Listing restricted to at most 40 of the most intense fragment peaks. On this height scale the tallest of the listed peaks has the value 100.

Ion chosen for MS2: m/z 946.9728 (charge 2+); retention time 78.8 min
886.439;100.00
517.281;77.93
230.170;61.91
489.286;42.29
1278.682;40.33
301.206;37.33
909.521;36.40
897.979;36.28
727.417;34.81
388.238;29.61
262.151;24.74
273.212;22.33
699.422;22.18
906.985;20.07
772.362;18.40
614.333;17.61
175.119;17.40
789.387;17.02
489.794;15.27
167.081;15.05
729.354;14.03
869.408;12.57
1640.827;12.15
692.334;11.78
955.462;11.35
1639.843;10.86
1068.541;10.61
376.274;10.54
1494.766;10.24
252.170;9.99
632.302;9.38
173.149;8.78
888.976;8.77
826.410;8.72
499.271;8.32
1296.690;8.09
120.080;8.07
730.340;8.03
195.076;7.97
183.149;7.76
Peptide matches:
1. [TMT6plex]-ASEPLLS[Phospho]PPPFGESR | very strong
Chemical formula: C79[13C]4H131N19[15N]O28P | Precursor error: +1.4 ppm | Matched intensity: 80% | Protein: Histone-lysine N-methyltransferase 2D (KMT2D, O14686) | Protein positions: 2268-2282 | Neutral mass: 1891.931 Da | Stretches of unproven order: L6-S7, P10-E13
Peak labels: y1 175.119, y2 262.151, y6 692.334, y7 789.387, y8 886.439, b1 301.206, b2 388.238, b3 517.281, b4 614.333, b5 727.417, y7-NH3 772.362, y8-NH3 869.408, y9-H3PO4 955.462, y10-H3PO4 1068.541, y12-H3PO4 1278.682, y14-H3PO4 1494.766, b3-H2O 499.271, b7-H3PO4 909.521, a1 273.212, a3 489.286, a5 699.422, prec-H3PO4^2 897.979, imm F 120.080, intact tag 230.170

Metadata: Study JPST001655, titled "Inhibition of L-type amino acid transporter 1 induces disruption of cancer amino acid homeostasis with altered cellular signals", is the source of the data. Sample: Homo sapiens. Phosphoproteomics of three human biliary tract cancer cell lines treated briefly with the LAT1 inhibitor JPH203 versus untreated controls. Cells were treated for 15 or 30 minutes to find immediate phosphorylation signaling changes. Sample conditions: material: biliary tract cancer cells; strain: KKU-100; time: 15 min; extract: Fe(III)-IMAC phosphopeptide enrichment. Proteolytic enzyme: trypsin. Spectra were acquired on Q Exactive.